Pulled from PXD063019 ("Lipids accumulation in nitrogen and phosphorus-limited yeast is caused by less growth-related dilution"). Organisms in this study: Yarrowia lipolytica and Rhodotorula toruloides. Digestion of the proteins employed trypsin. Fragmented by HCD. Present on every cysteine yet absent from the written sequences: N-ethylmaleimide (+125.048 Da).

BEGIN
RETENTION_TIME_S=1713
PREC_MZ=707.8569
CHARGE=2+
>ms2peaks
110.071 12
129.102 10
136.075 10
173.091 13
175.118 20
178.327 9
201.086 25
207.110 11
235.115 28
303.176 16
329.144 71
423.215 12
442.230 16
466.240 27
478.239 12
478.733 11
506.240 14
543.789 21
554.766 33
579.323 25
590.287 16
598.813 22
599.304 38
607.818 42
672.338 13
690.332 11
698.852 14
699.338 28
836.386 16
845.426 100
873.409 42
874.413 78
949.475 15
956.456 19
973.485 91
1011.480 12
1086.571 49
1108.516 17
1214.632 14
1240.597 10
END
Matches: {"AEQIQHEIYQR": "99%"}
Mods: none | Formula: C61H95N19O20 | Calculated monoisotopic mass: 1413.7001 Da | Intensity explained: 73% | Measured neutral mass: 1413.699 Da
Peaks accounted for: 845.43 [y(6)+] | 973.49 [y(7)+] | 329.14 [b(3)+] | 1086.57 [y(8)+] | 607.82 [y(9)++] | 599.30 [y(9)-NH3++] | 699.34 [precursor-NH3++] | 466.24 [y(3)+] | 201.09 [b(2)+] | 579.32 [y(4)+] | 598.81 [y(9)-H2O++] | 543.79 [y(8)++] | 175.12 [y(1)+] | 956.46 [y(7)-NH3+] | 442.23 [b(4)+] | 836.39 [b(7)+] | 303.18 [y(2)+] | 949.48 [b(8)+] | 1214.63 [y(9)+] | 698.85 [precursor-H2O++] | 672.34 [y(10)++] | 173.09 [a(2)+] | 478.24 [y(7)-H2O++] | 110.07 [H immonium] | 423.22 [y(6)++] | 478.73 [y(7)-NH3++] | 136.08 [Y immonium] | 1240.60 [b(10)+]